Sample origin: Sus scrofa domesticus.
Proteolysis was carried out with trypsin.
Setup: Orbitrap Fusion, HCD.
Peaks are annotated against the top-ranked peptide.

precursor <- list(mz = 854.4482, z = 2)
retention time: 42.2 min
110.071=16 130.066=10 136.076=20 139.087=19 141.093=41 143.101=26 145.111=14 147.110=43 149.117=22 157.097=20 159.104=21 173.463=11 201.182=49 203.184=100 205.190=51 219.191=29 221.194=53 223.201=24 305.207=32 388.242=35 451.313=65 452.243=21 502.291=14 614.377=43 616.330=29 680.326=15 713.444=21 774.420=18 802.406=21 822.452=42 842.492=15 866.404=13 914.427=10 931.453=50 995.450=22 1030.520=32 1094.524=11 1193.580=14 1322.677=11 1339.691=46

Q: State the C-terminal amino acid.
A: Lysine (K)

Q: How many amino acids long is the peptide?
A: Residue count: 8.

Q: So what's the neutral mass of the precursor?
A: It comes to 1706.882 Da, via (m/z − 1.00728) × 2.

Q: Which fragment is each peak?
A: 451.31 (y1), 931.45 (b5-CH4SO), 614.38 (y2), 822.45 (precursor-CH4SO++), 1030.52 (b6-CH4SO), 616.33 (b3-CH4SO), 995.45 (b5), 802.41 (b4-CH4SO), 452.24 (b1), 713.44 (y3), 136.08 (imm. Y), 680.33 (b3), 842.49 (y4), 502.29 (b2-CH4SO), 1193.58 (b7-CH4SO), 866.40 (b4), 1094.52 (b6)

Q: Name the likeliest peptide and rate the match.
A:
- [iTRAQ8plex]-M[Oxidation]NNWEVYK[iTRAQ8plex]: 99%

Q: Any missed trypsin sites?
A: None.

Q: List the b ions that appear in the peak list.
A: b1, b3, b4, b5 and b6.

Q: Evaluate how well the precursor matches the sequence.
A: Compared with the calculated m/z (854.4529), the error amounts to -5.4 ppm.